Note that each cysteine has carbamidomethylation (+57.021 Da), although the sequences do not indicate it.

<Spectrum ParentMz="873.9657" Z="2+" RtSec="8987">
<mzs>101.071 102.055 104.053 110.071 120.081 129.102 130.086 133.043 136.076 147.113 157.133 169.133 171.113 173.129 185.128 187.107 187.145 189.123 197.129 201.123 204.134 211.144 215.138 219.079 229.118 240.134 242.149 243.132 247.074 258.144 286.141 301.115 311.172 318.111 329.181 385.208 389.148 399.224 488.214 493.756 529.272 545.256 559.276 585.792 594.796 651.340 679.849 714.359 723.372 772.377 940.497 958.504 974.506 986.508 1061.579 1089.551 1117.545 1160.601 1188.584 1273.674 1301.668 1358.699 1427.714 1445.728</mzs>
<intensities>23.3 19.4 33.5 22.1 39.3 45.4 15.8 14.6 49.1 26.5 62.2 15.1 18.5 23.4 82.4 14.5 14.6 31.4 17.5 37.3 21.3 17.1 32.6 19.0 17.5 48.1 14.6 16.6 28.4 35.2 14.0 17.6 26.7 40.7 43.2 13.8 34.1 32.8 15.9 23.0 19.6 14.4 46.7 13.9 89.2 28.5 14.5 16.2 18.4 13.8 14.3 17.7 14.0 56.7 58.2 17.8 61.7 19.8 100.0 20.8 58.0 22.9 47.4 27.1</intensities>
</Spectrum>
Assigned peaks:
mz,ion
101.071,imm Q
104.053,imm M
157.133,internal AL-CO
171.113,y2-H2O+
173.129,internal SL-CO
185.128,internal AL
187.145,internal TL-CO
189.123,y2+
197.129,internal TL-H2O
201.123,internal SL
215.138,internal TL
219.079,a2+
240.134,internal LGS-H2O
242.149,internal AAV
247.074,b2+
258.144,internal LGS
318.111,b3+
329.181,internal ALGS
389.148,b4+
488.214,b5+
493.756,b9++
559.276,b10++
585.792,b11-H2O++
594.796,b11++
651.340,b12++
679.849,b13++
714.359,b14-H2O++
723.372,b14++
772.377,b7+
986.508,b9+
1089.551,a10+
1117.545,b10+
1188.584,b11+
1273.674,a12+
1301.668,b12+
1358.699,b13+
1427.714,b14-H2O+
1445.728,b14+
Peptide: DMAAVQRTLMALGSLAV [99%]
Mass error: +0.0 ppm | From protein: Transgelin (TAGLN, Q01995) | Protein positions: 122-138 | Specificity: one end was not made by the enzyme | Order not shown by the fragments: D1-M2, Q6-R7, T8-L9, A16-V17

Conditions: Sample from Homo sapiens. Conditions of this sample: material: brain; extract: sarkosyl-insoluble fraction; method: label-free LC-MS/MS, Q Exactive Plus. Digestion was done with trypsin. Which fragmentation method? HCD.